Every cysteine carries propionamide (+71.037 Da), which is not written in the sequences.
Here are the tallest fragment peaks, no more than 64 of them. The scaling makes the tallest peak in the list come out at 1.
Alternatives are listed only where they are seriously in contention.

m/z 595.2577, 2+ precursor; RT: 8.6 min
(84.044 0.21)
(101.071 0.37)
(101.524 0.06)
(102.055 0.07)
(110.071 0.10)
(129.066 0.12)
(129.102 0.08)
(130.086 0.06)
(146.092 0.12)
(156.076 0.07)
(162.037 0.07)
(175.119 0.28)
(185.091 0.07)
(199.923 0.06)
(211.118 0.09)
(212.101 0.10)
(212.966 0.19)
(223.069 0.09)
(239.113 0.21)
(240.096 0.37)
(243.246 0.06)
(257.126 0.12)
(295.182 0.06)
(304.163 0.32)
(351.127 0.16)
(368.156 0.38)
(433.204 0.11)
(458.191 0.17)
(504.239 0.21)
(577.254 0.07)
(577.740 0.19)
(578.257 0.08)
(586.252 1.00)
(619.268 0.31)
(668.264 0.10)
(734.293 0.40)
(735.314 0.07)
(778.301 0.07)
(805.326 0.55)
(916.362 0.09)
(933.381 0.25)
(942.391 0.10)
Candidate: QQQADDAEER
Probability correct: 99%
Modified residues: none
Elemental formula: C45H72N16O22
Mass error: +0.1 ppm
Matched intensity: 72%
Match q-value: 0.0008
Termini: one end was not made by the enzyme
Residues whose order the peaks leave open: none
Identified fragments: y(1) = 175.119; y(2) = 304.163; y(3) = 433.204; y(4) = 504.239; y(5) = 619.268; y(6) = 734.293; y(7) = 805.326; y(8) = 933.381; b(2) = 257.126; y(8)-NH3 = 916.362; y(8)-H2O++ = 458.191; b(2)-H2O = 239.113; b(2)-NH3 = 240.096; b(3)-NH3 = 368.156; b(6)-H2O = 668.264; a(1) = 101.071; prec-H2O++ = 586.252; immonium E-H2O = 84.044; immonium E = 102.055

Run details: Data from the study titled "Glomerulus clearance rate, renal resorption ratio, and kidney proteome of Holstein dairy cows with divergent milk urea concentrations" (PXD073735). The sample was obtained from Bos taurus. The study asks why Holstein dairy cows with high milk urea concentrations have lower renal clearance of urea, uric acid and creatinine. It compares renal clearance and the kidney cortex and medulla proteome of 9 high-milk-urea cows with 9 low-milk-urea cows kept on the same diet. The sample: strain: German Holstein; material: kidney cortex and medulla; medium: total mixed ration, 15% crude protein. The sample was digested using trypsin. These spectra were measured on Q Exactive HF.